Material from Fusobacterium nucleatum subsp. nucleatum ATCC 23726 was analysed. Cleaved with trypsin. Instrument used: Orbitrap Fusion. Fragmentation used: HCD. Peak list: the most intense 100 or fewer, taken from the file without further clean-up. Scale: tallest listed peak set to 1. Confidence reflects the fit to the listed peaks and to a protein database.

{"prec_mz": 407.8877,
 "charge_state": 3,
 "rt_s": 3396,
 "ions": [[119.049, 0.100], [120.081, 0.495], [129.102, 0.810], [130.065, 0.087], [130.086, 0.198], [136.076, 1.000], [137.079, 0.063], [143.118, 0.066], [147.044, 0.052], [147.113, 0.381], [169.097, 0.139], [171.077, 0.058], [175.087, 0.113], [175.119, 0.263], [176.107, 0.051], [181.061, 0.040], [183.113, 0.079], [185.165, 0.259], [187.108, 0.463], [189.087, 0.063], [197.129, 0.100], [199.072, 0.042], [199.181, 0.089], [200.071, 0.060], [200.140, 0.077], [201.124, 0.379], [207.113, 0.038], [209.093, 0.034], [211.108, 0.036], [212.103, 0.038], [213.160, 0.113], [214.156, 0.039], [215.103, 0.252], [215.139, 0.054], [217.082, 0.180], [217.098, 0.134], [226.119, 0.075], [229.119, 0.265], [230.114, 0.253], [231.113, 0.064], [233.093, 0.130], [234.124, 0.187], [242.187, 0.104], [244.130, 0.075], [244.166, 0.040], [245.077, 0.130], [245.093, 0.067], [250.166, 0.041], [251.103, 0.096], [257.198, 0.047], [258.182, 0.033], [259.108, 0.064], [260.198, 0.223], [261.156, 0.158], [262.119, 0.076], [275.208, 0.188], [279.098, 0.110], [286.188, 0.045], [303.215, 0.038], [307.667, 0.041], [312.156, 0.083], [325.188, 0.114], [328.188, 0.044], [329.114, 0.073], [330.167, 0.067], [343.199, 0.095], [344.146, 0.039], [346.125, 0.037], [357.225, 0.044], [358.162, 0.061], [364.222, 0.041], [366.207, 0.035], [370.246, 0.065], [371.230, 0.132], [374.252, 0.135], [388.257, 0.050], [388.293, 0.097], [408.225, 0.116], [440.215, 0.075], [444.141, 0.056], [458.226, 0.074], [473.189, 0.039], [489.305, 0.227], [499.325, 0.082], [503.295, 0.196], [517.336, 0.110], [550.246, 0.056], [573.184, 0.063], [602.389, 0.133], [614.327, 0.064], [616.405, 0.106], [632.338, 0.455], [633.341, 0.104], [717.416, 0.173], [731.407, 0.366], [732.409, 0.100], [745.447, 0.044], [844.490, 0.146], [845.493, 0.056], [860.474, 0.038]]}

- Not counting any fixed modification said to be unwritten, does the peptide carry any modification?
  Modifications to report: none.

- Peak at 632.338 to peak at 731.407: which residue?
  Between the peaks lies a gap of 99.069, matching valine (V), for which the residue mass is 99.068.

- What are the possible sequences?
  YDVLVEEAKR
Confidence: firm

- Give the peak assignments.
  imm Y = 136.08 | y5 = 632.34 | y6 = 731.41 | y1 = 175.12 | y4 = 503.30 | y7 = 844.49 | y3 = 374.25 | b2 = 279.10 | y5+i = 633.34 | y6+i = 732.41 | a2 = 251.10 | int. EEAK = 458.23 | y5-H2O = 614.33 | imm Y+i = 137.08 | int. VEE = 358.16 | y7+i = 845.49 | y2-NH3 = 286.19 | y3-NH3 = 357.23 | int. DVL = 328.19 | y5-H2O^2 = 307.67 | y2 = 303.22 | y6^2 = 366.21

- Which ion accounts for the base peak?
  The identity of the m/z 136.076 peak is imm Y: the immonium ion of tyrosine.

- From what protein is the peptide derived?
  ABC transporter, substrate-binding protein, family 5 (dppA, D5RB36), residues 426 to 435.

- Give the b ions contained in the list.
  b2.

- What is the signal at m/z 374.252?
  It is y3 at m/z 374.252: the last 3 residues (AKR), charge 1+.